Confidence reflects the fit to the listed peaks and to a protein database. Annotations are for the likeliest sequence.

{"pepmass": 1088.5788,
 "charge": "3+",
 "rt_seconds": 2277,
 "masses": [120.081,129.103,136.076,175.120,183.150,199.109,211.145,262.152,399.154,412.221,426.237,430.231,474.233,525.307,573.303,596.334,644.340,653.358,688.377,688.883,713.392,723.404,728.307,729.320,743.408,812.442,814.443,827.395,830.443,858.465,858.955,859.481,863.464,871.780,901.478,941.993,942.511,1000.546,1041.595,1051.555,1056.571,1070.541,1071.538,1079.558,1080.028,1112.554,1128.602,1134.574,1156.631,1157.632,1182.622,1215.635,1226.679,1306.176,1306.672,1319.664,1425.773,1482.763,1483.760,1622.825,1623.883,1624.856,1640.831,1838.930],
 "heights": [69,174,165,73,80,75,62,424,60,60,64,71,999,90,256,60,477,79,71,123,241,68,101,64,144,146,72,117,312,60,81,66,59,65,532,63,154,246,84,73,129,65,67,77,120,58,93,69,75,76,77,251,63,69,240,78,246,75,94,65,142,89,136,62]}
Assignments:
175.12 y1+ +R
262.15 y2+ +S
474.23 y4+ +PD
573.30 y5+ +V
644.34 y6+ +A
743.41 y7+ +V
830.44 y8+ +S
901.48 y9+ +A
1000.55 y10+ +V
1128.60 y11+ +Q
1215.64 y12+ +S
1425.77 y14+ +PI
713.39 y14++
1623.88 y16+ +PT
812.44 y16++
430.23 b5+
814.44 b9+
1041.60 b11+ +KV
1156.63 b12+ +D
1482.76 b14+ +YY
1640.83 b16+ +GT
1838.93 b18+ +PT
412.22 b5-H2O+
1622.83 b16-H2O+
183.15 internal PI-CO
199.11 internal TP
211.15 internal PI
426.24 internal PISQ
525.31 internal PISQV
136.08 imm Y
1157.63 b12+ isotope
1483.76 b14+ isotope
Candidate: ASASLVDGIKVDYYGTPTPISQVASVAVPDSR
Estimated probability: 90%
Molecular formula: C144H231N37O49
Calculated mass: 3262.6721 Da
Precursor error: +13.0 ppm
Share of listed intensity explained: 68%
Bonds covered: 18 of 31
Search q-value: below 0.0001
From protein: Ribosome-recycling factor (frr, Q72DQ9)
Protein positions: 33-64
Protein's organism: Nitratidesulfovibrio vulgaris

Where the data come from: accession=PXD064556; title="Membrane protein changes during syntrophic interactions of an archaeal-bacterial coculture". Species in the dataset: Nitratidesulfovibrio vulgaris str. Hildenborough and Methanococcus maripaludis S2. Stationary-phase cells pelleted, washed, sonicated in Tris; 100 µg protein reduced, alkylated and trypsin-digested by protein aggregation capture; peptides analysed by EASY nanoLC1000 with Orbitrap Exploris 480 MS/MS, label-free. Sample details: material: whole cells; medium: CCMA medium, anaerobic, 37 °C; time: stationary phase. Digestion protease: trypsin. The mass spectrometer used was Orbitrap Exploris 480, with HCD as the fragmentation method.